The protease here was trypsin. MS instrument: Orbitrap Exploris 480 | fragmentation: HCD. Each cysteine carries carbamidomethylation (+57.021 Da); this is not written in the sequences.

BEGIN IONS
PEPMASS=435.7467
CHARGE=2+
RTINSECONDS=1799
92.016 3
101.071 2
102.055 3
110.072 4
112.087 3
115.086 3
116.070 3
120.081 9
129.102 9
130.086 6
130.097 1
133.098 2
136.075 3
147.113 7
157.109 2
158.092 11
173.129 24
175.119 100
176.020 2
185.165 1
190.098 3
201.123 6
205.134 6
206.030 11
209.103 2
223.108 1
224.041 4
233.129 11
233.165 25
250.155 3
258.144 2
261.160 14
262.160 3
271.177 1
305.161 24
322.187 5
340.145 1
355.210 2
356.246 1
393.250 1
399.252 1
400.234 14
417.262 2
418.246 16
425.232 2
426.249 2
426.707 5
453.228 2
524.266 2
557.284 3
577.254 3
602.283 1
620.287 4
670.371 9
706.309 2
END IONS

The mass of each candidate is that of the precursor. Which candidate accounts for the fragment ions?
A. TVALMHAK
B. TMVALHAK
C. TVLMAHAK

C. Number of matched b and y ions: 4 for A, 2 for B and 6 for C.

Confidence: firm
What each peak is: 173.129: a2, 129.102: y1-H2O, 670.371: y6, 147.113: y1, 130.086: y1-NH3, 201.123: b2, 110.072: imm H, 557.284: y5, 426.249: y4, 355.210: y3